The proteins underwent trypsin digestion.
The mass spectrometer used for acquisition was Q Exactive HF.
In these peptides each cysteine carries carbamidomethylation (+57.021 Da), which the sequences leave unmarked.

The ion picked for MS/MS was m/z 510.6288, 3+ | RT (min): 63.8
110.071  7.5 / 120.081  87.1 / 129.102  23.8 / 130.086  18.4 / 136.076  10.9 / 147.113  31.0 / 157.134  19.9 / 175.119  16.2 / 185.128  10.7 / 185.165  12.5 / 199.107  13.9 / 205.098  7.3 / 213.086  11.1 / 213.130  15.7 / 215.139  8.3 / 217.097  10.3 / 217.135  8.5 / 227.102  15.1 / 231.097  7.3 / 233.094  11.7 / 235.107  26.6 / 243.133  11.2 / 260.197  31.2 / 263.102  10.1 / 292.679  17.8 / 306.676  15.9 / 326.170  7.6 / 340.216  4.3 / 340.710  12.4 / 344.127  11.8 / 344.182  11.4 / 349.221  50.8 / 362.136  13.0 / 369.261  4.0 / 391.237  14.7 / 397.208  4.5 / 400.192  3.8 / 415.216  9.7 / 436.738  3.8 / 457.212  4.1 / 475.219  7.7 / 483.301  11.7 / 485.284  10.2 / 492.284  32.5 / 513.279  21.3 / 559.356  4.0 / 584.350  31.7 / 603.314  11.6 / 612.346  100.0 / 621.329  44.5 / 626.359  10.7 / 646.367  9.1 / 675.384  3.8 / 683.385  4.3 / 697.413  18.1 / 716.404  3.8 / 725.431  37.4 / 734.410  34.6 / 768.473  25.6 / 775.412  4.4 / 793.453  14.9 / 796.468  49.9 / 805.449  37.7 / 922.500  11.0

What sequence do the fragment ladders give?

The precursor at m/z 510.6288, charge 3+, has a neutral mass of 1528.865 Da.

y series read C-terminus first; origin at water plus a proton (19.018):
y1 147.113: +128.095 = K
y2 260.197: +113.084 = L/I
y3 391.237: +131.040 = M
y4 492.284: +101.047 = T
y5 621.329: +129.045 = E
y6 734.410: +113.081 = L/I
y7 805.449: +71.039 = A
Taking the last y ion from MH+ leaves 724.42 = a gap of unknown composition

From a start of one proton (1.007), the b ions read from the N-terminal end:
b 369.261: +368.254 = a gap of unknown composition
b 483.301: +114.040 = N
b 612.346: +129.045 = E
b 725.431: +113.085 = L/I
b 796.468: +71.037 = A

Together the steps give {368.254}NELALETMLK, with each open stretch written as its mass. Mass does not tell L from I, so L stands for either.

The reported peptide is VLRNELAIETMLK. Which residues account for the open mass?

VLR weighs 368.254, for the gap of 368.254.
Peptide mass: 1528.865 Da (calculated).

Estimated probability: 99%
Annotated peaks:
| m/z | ion |
|---|---|
| 147.113 | y1 |
| 260.197 | y2 |
| 391.237 | y3 |
| 492.284 | y4 |
| 621.329 | y5 |
| 734.410 | y6 |
| 805.449 | y7 |
| 369.261 | b3 |
| 483.301 | b4 |
| 612.346 | b5 |
| 306.676 | b5(2+) |
| 725.431 | b6 |
| 796.468 | b7 |
| 129.102 | y1-H2O |
| 130.086 | y1-NH3 |
| 603.314 | y5-H2O |
| 716.404 | y6-H2O |
| 683.385 | b12-H2O(2+) |
| 185.165 | a2 |
| 584.350 | a5 |
| 768.473 | a7 |
| 157.134 | int LA-CO |
| 185.128 | int LA |
| 205.098 | int TM-CO |
| 213.086 | int ET-H2O |
| 215.139 | int EL-CO |
| 231.097 | int ET |
| 233.094 | int TM |
| 243.133 | int EL |
| 326.170 | int IET-H2O |
| 344.127 | int ETM-H2O |
| 344.182 | int IET |
| 362.136 | int ETM |
| 400.192 | int RNE |
| 415.216 | int AIET |
| 475.219 | int IETM |
| 513.279 | int LRNE |